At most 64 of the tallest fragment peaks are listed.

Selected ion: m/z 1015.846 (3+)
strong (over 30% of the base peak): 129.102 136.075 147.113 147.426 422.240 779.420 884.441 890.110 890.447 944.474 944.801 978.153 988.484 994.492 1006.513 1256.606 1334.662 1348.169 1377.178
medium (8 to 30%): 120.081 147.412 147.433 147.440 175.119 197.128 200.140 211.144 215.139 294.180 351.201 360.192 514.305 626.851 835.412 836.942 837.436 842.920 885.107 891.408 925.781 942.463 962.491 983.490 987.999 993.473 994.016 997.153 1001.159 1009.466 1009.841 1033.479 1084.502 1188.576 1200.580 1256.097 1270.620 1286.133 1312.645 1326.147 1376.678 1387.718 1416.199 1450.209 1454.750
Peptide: ITYPEGAMQRPEQYERDSLFVLAGFK (fairly high)
Modified residues: none | Elemental formula: C138H209N35O41S | Matched intensity: 48% | Neutral mass: 3044.516 Da | Order taken from the database: E5-E12, Q13-E15, R16-V21
Labelled peaks: y1 +K at 147.113, y2 +F at 294.180, y3 +G at 351.201, y4 +A at 422.240, y11++ at 626.851, y14++ +QYE at 836.942, y22++ at 1286.133, y23++ +P at 1334.662, y23+++ at 890.110, y24++ +Y at 1416.199, y25+++ +T at 978.153, b2 +IT at 215.139, b21++ at 1256.097, b22++ +L at 1312.645, b23++ +A at 1348.169, b24++ +G at 1376.678, b25++ +F at 1450.209, y1-H2O at 129.102, y23-NH3++ at 1326.147, b2-H2O at 197.128, b3-H2O at 360.192, precursor-H2O+++ at 1009.841, immonium F at 120.081, immonium Y at 136.075, y23+++ isotope at 890.447, b21++ isotope at 1256.606, b24++ isotope at 1377.178

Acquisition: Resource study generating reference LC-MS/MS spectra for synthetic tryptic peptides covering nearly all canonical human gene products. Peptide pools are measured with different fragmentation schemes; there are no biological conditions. Conditions of this sample: run type: standard. Fragmented by HCD. No biological sample was used; the peptides were synthesised.